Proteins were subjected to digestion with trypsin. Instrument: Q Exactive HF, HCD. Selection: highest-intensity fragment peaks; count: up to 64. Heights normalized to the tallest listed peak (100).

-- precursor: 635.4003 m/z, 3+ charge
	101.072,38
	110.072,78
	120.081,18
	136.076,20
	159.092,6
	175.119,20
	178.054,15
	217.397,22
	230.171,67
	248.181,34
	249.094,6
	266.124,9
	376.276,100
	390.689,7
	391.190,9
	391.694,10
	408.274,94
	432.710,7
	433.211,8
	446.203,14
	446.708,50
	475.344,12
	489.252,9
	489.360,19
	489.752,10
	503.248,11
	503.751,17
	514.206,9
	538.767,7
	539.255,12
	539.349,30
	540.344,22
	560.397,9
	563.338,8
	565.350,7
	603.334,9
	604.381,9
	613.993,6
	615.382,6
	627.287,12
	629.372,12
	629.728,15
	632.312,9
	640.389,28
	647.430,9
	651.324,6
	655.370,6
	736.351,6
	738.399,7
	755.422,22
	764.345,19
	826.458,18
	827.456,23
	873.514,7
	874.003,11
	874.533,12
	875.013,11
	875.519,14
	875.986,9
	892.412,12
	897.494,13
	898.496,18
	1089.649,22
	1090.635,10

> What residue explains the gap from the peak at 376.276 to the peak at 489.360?
The spacing comes out at 113.084. That corresponds to leucine or isoleucine (L/I), residue mass 113.084.

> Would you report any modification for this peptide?
Yes. On the peptide: a TMT 6/10/11-plex tag on the N-terminus, a TMT 6/10/11-plex tag on K1, deamidation on N3 and a TMT 6/10/11-plex tag on K11.

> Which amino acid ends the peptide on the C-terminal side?
K (lysine).

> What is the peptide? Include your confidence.
(tmt)-K(tmt)IN(deam)SLNQSALK(tmt) (prob. 0.95)

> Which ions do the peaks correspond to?
mz,ion
101.072,imm Q
230.171,intact tag
376.276,y1
408.274,b3++
489.360,y2
560.397,y3
565.350,b6++
629.728,precursor-NH3+++
647.430,y4
1089.649,y8

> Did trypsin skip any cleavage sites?
1, after K1.

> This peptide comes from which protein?
KIF-binding protein (Kifbp, Q4G074), residues 501 to 511.

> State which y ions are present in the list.
y1, y2, y3, y4 and y8.